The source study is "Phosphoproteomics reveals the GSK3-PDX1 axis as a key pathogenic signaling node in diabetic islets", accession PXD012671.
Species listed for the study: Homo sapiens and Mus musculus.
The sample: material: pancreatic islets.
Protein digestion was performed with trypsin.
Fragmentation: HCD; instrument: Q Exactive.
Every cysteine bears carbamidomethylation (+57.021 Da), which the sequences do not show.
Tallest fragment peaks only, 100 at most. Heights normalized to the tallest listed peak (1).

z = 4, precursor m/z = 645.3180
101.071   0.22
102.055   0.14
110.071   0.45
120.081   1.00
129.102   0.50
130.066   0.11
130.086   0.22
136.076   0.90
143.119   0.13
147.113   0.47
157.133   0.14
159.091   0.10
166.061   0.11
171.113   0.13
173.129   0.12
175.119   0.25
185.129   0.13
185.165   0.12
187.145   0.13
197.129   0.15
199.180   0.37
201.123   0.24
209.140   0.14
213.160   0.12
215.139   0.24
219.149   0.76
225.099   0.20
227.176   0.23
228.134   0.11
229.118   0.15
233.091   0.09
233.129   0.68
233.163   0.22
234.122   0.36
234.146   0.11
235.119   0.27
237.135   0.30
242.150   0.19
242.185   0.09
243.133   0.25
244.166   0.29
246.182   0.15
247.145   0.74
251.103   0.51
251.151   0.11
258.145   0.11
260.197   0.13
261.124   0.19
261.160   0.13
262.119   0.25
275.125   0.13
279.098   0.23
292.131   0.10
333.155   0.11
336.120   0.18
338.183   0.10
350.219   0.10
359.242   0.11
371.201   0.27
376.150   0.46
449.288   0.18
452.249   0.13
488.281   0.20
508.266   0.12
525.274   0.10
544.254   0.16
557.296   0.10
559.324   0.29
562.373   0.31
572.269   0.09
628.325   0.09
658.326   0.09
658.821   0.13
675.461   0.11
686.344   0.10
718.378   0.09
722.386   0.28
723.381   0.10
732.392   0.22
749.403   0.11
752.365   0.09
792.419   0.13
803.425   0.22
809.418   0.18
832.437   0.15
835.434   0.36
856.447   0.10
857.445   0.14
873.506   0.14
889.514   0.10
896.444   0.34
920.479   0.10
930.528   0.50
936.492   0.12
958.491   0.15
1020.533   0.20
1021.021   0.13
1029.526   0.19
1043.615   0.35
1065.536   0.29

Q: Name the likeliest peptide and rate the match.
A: PYDYGALEPHINAQIM[+15.9949]QLHHSK
Probability correct: 0.99

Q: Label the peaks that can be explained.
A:
imm. Y	136.076
a2+	233.129
y1-H2O+	129.102
y1+	147.113
b3+	376.150
imm. H	110.071
y14++	835.434
y7+	896.444
y3+	371.201
y1-NH3+	130.086
imm. Q	101.071
y6-NH3+	732.392
y18++	1020.533
b2+	261.124
internal GAL	242.150
internal DYG	336.120
imm. E	102.055
y4+	508.266
y2+	234.146
y6+	749.403
internal YGA	292.131
y14+++	557.296
b10++	572.269
y12++	718.378

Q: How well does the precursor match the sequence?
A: The m/z should be 645.3181 in theory, so the error is -0.2 ppm.

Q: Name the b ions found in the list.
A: b2, b3 and b10.